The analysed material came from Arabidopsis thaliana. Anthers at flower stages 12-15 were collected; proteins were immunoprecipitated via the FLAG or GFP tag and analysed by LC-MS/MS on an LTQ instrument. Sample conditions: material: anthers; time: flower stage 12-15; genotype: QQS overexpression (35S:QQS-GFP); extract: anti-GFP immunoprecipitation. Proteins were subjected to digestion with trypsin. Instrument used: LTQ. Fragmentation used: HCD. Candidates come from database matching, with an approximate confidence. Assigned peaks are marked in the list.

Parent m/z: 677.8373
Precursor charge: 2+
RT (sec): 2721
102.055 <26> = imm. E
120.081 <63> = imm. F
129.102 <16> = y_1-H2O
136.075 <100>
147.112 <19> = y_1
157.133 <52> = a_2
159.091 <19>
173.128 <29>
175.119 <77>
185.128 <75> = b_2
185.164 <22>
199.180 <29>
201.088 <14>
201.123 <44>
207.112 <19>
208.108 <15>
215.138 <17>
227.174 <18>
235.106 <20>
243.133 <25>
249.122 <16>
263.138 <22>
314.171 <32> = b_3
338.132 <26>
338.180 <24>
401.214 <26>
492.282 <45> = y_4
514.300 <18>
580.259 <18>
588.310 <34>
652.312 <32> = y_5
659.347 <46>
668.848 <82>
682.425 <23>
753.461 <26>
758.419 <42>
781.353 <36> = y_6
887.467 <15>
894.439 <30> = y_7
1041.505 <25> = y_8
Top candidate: LAEFLEC[Carbamidomethyl]PFTK [confident]
Modified residues: carbamidomethylation on C7
Formula: C63H95N13O18S
Calculated mass: 1353.6639 Da
Intensity explained: 34%
Cleavages seen: 7 of 10
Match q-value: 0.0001
Residues the ladder does not order: L1-A2, P8-T10